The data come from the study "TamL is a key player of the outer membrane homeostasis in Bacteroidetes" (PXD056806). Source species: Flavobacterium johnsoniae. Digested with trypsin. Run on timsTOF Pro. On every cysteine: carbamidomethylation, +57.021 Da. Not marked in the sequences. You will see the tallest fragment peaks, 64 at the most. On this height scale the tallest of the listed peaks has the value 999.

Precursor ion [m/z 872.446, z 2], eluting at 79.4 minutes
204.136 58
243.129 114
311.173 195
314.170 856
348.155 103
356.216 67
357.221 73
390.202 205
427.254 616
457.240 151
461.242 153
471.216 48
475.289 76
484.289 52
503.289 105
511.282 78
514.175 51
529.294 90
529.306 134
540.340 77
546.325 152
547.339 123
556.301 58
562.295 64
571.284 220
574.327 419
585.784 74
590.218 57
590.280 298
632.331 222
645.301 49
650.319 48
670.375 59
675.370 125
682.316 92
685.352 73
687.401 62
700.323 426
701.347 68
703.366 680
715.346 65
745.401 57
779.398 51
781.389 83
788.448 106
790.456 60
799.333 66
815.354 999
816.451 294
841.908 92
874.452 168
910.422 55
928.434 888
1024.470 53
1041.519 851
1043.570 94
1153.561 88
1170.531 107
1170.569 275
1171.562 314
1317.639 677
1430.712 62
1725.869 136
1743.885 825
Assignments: 204.136: y2 +GK | 457.240: y5 +E(-h2o)AA | 571.284: y6 +N | 700.323: y7 +E | 815.354: y8 +D | 928.434: y9 +I | 1041.519: y10 +L | 1170.569: y11 +E | 585.784: y11^2+ | 1317.639: y12 +F | 1430.712: y13 +L | 314.170: b3 +ALE | 427.254: b4 +L | 574.327: b5 +F | 703.366: b6 +E | 816.451: b7 +L | 682.316: y7-H2O | 910.422: y9-H2O | 650.319: y12-H2O^2+ | 685.352: b6-H2O | 546.325: a5 | 675.370: a6 | 1743.885: p | 356.216: int. LEL | 390.202: int. ELF | 503.289: int. LELF | 1171.562: y11 M+1
Proposed sequence: ALELFELIDENE(-h2o)AAGK - fair
Observed mass: 1742.877 Da